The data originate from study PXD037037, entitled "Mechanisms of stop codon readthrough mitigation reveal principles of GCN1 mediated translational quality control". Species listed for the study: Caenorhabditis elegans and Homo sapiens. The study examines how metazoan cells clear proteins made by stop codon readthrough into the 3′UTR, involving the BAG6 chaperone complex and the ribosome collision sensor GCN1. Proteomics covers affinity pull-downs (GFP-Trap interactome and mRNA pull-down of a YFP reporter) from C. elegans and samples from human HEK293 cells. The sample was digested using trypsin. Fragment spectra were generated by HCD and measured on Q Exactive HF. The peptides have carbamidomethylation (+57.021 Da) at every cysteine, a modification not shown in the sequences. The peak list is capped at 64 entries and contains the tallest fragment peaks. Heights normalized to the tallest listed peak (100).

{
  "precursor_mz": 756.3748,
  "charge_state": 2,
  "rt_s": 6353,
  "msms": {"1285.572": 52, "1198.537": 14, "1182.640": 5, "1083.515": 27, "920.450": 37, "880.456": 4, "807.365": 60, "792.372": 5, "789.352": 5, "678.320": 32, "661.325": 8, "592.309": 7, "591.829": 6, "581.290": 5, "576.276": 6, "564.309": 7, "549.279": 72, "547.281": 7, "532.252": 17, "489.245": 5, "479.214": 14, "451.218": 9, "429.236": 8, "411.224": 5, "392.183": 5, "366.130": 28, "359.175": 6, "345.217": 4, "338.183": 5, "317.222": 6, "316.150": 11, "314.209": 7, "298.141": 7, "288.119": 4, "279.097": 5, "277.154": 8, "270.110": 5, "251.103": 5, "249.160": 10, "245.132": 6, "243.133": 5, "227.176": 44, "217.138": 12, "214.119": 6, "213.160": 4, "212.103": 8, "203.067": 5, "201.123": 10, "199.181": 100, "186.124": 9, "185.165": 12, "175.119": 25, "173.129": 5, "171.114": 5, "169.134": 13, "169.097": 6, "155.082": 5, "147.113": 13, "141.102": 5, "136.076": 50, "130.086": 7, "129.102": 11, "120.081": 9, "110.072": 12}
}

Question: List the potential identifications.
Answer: LLSDYIEEPNYR [almost certain, 99%]

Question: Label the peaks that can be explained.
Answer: imm(Y) (136.076), int(LS-CO) (173.129), y1 (175.119), a2 (199.181), int(LS) (201.123), int(SD) (203.067), int(PN) (212.103), b2 (227.176), int(IE) (243.133), int(YI-CO) (249.160), int(DY-CO) (251.103), int(YI) (277.154), int(DY) (279.097), int(LSD-H2O) (298.141), b3 (314.209), int(LSD) (316.150), y2 (338.183), int(SDY) (366.130), int(DYI) (392.183), b4-H2O (411.224), b4 (429.236), int(LSDY) (479.214), y4-NH3 (532.252), y4 (549.279), y5 (678.320), y6-H2O (789.352), y6 (807.365), y7 (920.450), y8 (1083.515), y9 (1198.537), y10 (1285.572)

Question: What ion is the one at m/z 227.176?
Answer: Peak at m/z 227.176, assigned b2: the first 2 residues (LL), charge 1+.

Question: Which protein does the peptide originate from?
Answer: MOSC domain-containing protein (CELE_F53E10.1, P91321, Caenorhabditis elegans), residues 158 to 169 (shared; other genes: 1).

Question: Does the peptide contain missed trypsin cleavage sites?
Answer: The peptide contains none.

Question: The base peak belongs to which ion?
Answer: The peak at m/z 199.181 is the ion a2, which here means the first 2 residues (LL), charge 1+, minus CO.